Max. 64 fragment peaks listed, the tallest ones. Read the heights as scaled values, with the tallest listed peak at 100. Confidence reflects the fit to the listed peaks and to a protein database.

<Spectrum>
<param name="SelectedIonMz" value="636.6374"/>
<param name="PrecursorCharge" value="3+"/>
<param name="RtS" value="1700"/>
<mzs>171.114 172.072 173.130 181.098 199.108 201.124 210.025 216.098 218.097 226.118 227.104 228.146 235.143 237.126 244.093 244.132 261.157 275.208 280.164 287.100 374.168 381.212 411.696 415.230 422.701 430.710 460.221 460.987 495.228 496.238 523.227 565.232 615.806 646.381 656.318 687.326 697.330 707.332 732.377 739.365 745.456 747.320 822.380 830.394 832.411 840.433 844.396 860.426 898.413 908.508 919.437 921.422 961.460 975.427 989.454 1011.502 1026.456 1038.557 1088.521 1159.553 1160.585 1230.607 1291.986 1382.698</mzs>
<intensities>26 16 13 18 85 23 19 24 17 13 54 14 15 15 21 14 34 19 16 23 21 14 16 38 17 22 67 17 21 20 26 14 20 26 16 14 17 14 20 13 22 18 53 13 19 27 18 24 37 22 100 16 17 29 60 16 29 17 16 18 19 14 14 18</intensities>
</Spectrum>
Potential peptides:
  IGNETYAALMHYEPNGK (0.90)
Monoisotopic mass: 1906.8883 Da | Bond coverage: 9 of 16 | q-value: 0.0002
What each peak is: {"415.230": "y4+", "975.427": "y8+", "171.114": "b2+", "615.806": "y11++", "844.396": "y7+", "1159.553": "y10+", "422.701": "y7++", "697.330": "y12++", "1088.521": "y9+", "707.332": "y6+", "1230.607": "y11+"}

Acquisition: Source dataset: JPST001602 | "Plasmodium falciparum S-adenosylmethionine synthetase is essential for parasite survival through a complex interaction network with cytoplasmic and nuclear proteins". Biotin labelling (50 µM); streptavidin bead enrichment; SP3 tryptic digestion; nanoLC on HSS-T3 C18 with a 40-min gradient; Orbitrap Exploris 480 positive-mode DDA Top10; label-free quantification in MaxQuant; three technical replicates. The enzyme used for digestion was trypsin. Precursors were fragmented using HCD.